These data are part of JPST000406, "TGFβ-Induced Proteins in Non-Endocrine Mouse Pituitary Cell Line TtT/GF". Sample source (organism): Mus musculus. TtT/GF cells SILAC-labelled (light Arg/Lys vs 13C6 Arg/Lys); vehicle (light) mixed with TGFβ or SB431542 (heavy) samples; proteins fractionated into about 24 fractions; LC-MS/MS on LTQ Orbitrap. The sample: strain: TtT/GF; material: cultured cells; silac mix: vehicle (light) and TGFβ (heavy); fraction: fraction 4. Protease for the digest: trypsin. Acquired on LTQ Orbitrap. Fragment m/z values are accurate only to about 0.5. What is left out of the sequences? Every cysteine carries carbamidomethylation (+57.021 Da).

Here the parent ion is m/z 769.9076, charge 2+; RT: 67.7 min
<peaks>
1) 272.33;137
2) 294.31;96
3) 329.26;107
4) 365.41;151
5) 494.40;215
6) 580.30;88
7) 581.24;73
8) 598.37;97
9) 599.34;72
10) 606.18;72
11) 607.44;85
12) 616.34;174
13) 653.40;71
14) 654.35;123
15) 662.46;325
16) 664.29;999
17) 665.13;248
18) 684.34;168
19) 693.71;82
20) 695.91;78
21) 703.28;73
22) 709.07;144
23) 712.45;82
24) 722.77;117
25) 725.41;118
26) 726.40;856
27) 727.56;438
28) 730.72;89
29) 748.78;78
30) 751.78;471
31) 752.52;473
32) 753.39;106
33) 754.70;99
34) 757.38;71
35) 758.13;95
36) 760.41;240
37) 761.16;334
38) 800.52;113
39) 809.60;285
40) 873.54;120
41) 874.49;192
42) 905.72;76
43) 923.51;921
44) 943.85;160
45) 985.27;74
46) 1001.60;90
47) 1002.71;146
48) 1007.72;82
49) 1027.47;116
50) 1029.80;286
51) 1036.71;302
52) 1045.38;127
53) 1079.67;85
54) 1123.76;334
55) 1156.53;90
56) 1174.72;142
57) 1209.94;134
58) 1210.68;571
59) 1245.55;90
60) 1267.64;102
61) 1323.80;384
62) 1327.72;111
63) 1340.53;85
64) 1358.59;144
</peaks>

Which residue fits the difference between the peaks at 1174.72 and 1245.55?
They sit 70.83 apart, and that matches alanine (A) (residue mass 71.04).

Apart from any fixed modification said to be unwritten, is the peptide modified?
Yes, list a heavy SILAC label on R14.

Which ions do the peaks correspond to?
mz,ion
294.31,y(2)
329.26,b(3)
365.41,y(3)
494.40,y(4)
598.37,b(6)-H2O
606.18,y(11)++
607.44,y(5)
616.34,b(6)
653.40,y(12)-H2O++
662.46,y(12)++
712.45,b(7)-H2O
726.40,y(13)++
761.16,parent-H2O++
800.52,b(8)-NH3
809.60,y(7)
905.72,y(8)-H2O
923.51,y(8)
1027.47,b(10)-H2O
1036.71,y(9)
1123.76,y(10)
1156.53,b(11)-H2O
1174.72,b(11)
1210.68,y(11)
1245.55,b(12)
1323.80,y(12)
1358.59,b(13)

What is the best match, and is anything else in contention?
SQISSINSDIEALR(+6.02)
ID confidence: confident
Next best: none

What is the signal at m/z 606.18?
m/z 606.18, ion y(11)++, the last 11 residues (SSINSDIEALR), charge 2+.